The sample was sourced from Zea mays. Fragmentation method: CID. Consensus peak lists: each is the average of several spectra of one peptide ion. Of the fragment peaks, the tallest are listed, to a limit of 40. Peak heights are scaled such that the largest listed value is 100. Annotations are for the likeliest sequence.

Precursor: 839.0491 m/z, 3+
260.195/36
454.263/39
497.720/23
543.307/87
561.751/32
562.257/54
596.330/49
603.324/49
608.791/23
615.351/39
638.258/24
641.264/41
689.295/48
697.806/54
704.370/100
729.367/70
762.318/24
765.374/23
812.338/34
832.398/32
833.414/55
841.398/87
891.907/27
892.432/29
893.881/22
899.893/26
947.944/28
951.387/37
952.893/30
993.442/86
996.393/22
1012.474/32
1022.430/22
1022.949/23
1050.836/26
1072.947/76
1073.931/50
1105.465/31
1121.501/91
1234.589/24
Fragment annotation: 260.195 y2 | 603.324 y5 | 704.370 y6 | 833.414 y7 | 993.442 y8 | 641.264 y10^2+ | 697.806 y11^2+ | 812.338 y13^2+ | 893.881 y14^2+ | 951.387 y15^2+ | 1022.430 y17^2+ | 1072.947 y18^2+ | 543.307 b6 | 729.367 b8 | 892.432 b9 | 1121.501 b11 | 1234.589 b12 | 689.295 y11-NH3^2+ | 454.263 b5-H2O | 596.330 b7-H2O
Top candidate: SGLLTAADYNN[Deamidated]LC[Carbamidomethyl]QC[Carbamidomethyl]ETLDDIK
Match probability: 70%
Could also be: SGLLTAADYN[Deamidated]NLC[Carbamidomethyl]QC[Carbamidomethyl]ETLDDIK (confidence 30%)